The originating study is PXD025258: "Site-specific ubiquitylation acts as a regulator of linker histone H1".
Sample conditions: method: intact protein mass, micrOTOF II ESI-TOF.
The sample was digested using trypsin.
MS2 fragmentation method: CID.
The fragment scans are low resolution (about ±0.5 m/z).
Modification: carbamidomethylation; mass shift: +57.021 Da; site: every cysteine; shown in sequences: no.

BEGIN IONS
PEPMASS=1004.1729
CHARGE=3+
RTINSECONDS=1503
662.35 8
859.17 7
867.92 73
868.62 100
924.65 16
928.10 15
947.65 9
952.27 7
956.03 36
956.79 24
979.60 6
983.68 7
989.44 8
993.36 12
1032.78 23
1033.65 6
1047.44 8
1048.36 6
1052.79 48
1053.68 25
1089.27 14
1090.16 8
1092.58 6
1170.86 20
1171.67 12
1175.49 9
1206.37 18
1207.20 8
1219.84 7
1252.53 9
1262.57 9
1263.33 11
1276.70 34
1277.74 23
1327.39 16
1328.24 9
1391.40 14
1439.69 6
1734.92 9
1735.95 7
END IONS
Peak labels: y6 (662.35) | y9 +SED (993.36) | y10 +V (1092.58) | y13 +PLH (1439.69) | y16 +PPT (1734.92) | y16^2 (867.92) | y17^2 +L (924.65) | y18^2 +E (989.44) | y19^2 +S (1032.78) | y20^2 +L (1089.27) | y21^2 +Y (1170.86) | y22^2 +A (1206.37) | y24^2 +EL (1327.39) | y25^2 +K (1391.40) | y25^3 (928.10) | b8 (947.65) | b11 +SEL (1276.70) | b19^2 (1052.79) | b21^2 +ED (1175.49) | y16-18^2 (859.17) | b23^2 or y23^2 (1262.57) | b11+i (1277.74) | y16+i (1735.95)
Matches:
#1 TQKELAYLSELPPTPLHVSEDSSSPER	99%
Modified residues: none
Chemical formula: C131H208N34O47
Theoretical neutral mass: 3009.4931 Da
Explained intensity: 58%
Bond coverage: 14 of 26
Precursor neutral mass: 3009.497 Da
Order not shown by the fragments: T1-Q2, E4-L5, P12-T14, P15-H17, E20-D21, S22-R27